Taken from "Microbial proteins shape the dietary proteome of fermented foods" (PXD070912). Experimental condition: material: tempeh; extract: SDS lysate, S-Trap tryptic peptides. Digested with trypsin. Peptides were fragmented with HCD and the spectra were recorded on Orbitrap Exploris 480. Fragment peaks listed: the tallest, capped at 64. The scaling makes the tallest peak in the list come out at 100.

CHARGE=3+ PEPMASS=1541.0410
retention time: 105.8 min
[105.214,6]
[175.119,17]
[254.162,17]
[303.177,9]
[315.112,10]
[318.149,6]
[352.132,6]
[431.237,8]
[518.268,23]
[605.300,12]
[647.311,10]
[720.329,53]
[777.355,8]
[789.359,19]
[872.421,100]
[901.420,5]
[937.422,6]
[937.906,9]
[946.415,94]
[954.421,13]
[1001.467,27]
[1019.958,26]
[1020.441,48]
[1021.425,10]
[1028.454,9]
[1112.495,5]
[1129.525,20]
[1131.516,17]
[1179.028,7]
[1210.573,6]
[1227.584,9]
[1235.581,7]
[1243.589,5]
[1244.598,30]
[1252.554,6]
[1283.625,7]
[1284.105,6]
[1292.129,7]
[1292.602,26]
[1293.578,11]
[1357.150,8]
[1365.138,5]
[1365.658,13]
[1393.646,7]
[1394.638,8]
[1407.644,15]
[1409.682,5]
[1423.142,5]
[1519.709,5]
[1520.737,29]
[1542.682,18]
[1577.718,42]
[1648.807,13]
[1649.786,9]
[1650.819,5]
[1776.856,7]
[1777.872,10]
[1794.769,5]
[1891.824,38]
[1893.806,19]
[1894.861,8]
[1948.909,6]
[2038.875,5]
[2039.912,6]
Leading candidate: RPSYTN(+0.98)GPQEIYIQQGN(+0.98)GIFGM(+15.99)IFPGC(+57.02)PSTYQEPQESQQR
Confidence: near certain, 98%
PTMs: deamidation on N6, deamidation on N17, oxidation on M22 and carbamidomethylation on C27
Formula: C201H298N54O68S2
Theoretical neutral mass: 4620.0962 Da
Bond coverage: 27 of 39
Annotated peaks:
| m/z | ion |
|---|---|
| 175.119 | y1 |
| 254.162 | b2 |
| 303.177 | y2 |
| 315.112 | internal PGC(+57.02) |
| 318.149 | internal GM(+15.99)I |
| 352.132 | internal FGM(+15.99) |
| 431.237 | y3 |
| 518.268 | y4 |
| 605.300 | b5 |
| 647.311 | y5 |
| 720.329 | b6 |
| 777.355 | b7 |
| 789.359 | y13++ |
| 872.421 | y7 |
| 937.422 | y16-H2O++ |
| 937.906 | y16-NH3++ |
| 946.415 | y16++ |
| 1001.467 | y8 |
| 1019.958 | y17++ |
| 1112.495 | y9-NH3 |
| 1129.525 | y9 |
| 1131.516 | b10 |
| 1227.584 | b11-NH3 |
| 1235.581 | b22++ |
| 1244.598 | b11 |
| 1283.625 | b23-NH3++ |
| 1292.129 | b23++ |
| 1292.602 | y10 |
| 1357.150 | b24-NH3++ |
| 1365.658 | b24++ |
| 1393.646 | y11 |
| 1394.638 | y24++ |
| 1407.644 | b12 |
| 1423.142 | y25++ |
| 1519.709 | prec-CH4SO+++ |
| 1520.737 | b13 |
| 1542.682 | y27-NH3++ |
| 1577.718 | y13 |
| 1648.807 | b14 |
| 1776.856 | b15 |
| 1777.872 | b15 isotope |
| 1794.769 | y15 |
| 1891.824 | y16 |
| 1948.909 | b17 |
| 2038.875 | y17 |